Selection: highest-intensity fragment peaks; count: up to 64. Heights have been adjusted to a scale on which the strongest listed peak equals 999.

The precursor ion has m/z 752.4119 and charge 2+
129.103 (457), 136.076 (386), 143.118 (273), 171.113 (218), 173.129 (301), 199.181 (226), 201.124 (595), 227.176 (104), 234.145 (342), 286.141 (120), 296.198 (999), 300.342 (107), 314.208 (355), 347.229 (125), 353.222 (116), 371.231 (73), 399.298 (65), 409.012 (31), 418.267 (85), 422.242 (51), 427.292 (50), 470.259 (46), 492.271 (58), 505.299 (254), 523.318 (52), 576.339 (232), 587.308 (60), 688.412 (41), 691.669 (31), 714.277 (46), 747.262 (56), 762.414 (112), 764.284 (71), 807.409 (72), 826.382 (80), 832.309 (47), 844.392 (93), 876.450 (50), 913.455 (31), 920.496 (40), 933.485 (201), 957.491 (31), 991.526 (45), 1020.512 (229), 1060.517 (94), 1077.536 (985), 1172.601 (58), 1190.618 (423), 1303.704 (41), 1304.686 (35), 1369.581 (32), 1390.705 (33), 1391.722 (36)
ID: ISILGSGNWASAISK (firm)
Modifications: none; Molecular formula: C67H110N18O21; Monoisotopic mass: 1502.8093 Da; Precursor mass error: -0.0 ppm; Matched intensity: 79%; Bond coverage: 12 of 14; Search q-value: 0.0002; From protein: Glycerol-3-phosphate dehydrogenase [NAD(+)] (PF3D7_1216200, Q8I5P5); Residues: 16-30; Stretches of unproven order: I1-S2, S14-K15
Ions assigned: y2 = 234.145, y3 = 347.229, y4 = 418.267, y5 = 505.299, y6 = 576.339, y7 = 762.414, y8 = 876.450, y9 = 933.485, y10 = 1020.512, y11 = 1077.536, y12 = 1190.618, y13 = 1303.704, b2 = 201.124, b3 = 314.208, b4 = 427.292, y1-H2O = 129.103, y11-NH3 = 1060.517, y12-H2O = 1172.601, b3-H2O = 296.198, a2 = 173.129, a4 = 399.298, internal LG-CO = 143.118, internal LG = 171.113, internal IL-CO = 199.181, internal IL = 227.176, internal SILG = 371.231

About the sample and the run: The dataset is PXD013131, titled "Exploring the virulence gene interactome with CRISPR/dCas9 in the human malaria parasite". Sample species: Plasmodium falciparum 3D7. The proteins had been digested by trypsin. Tandem mass spectra were obtained on Q Exactive HF-X by means of HCD fragmentation.